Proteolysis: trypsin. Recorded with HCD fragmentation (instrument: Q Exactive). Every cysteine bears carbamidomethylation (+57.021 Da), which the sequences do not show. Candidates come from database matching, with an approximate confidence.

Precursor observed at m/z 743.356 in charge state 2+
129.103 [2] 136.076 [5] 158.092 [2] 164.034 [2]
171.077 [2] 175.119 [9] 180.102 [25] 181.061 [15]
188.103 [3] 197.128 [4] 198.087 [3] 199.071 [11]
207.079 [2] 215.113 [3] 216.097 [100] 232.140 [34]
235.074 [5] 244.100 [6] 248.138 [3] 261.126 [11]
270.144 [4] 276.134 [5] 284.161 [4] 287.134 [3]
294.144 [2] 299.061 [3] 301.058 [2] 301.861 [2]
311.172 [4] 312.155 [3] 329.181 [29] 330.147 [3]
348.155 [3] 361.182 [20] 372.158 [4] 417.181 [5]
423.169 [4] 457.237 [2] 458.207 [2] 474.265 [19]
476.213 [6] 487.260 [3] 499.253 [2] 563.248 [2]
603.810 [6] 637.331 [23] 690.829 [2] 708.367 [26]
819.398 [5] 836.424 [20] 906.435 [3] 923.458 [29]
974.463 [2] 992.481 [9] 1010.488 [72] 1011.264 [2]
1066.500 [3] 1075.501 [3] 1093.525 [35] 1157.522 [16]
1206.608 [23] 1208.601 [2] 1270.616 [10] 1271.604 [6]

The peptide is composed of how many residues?
13 residues.

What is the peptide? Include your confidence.
#1 SQLM(+15.99)SSQAYLEGR [high, 99%]

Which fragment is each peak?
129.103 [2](unknown) 136.076 [5](imm Y) 158.092 [2](y1-17) 164.034 [2](unknown)
171.077 [2](unknown) 175.119 [9](y1) 180.102 [25](unknown) 181.061 [15](unknown)
188.103 [3](a2) 197.128 [4](unknown) 198.087 [3](b2-18) 199.071 [11](b2-17)
207.079 [2](int(M(+15.99)S-28)) 215.113 [3](y2-17) 216.097 [100](b2) 232.140 [34](y2)
235.074 [5](int(M(+15.99)S)) 244.100 [6](unknown) 248.138 [3](unknown) 261.126 [11](int(LM(+15.99)))
270.144 [4](unknown) 276.134 [5](unknown) 284.161 [4](unknown) 287.134 [3](int(SQA))
294.144 [2](unknown) 299.061 [3](unknown) 301.058 [2](unknown) 301.861 [2](unknown)
311.172 [4](b3-18) 312.155 [3](b3-17) 329.181 [29](b3) 330.147 [3](int(LM(+15.99)S-18))
348.155 [3](int(LM(+15.99)S)) 361.182 [20](y3) 372.158 [4](unknown) 417.181 [5](unknown)
423.169 [4](unknown) 457.237 [2](y4-17) 458.207 [2](b4-18) 474.265 [19](y4)
476.213 [6](b4) 487.260 [3](unknown) 499.253 [2](b5-64) 563.248 [2](b5)
603.810 [6](unknown) 637.331 [23](y5) 690.829 [2](y12-18(2+)) 708.367 [26](y6)
819.398 [5](y7-17) 836.424 [20](y7) 906.435 [3](y8-17) 923.458 [29](y8)
974.463 [2](unknown) 992.481 [9](y9-18) 1010.488 [72](y9) 1011.264 [2](unknown)
1066.500 [3](unknown) 1075.501 [3](unknown) 1093.525 [35](y10-64) 1157.522 [16](y10)
1206.608 [23](y11-64) 1208.601 [2](unknown) 1270.616 [10](y11) 1271.604 [6](unknown)